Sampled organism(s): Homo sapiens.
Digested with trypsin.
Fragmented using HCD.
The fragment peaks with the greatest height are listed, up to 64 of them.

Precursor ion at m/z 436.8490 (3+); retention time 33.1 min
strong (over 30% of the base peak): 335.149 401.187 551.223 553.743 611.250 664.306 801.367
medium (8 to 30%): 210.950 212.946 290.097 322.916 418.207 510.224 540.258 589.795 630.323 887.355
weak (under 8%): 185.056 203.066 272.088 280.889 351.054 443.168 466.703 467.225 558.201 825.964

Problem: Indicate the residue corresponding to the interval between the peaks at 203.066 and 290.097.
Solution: A gap of 87.031 fits serine (S), residue mass 87.032.

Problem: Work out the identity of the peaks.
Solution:
y2 335.149
y4 551.223
y5 664.306
y6 801.367
y6^2 401.187
y7^2 466.703
y8^2 510.224
y9^2 553.743
y10^2 611.250
b2 203.066
b3 290.097
b2-18 185.056
b3-18 272.088
internal-SSMH 443.168
internal-HITD 467.225

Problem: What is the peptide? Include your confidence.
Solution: SN[Deamidated]SSMHITDC[Carbamidomethyl]R
Conf.: confident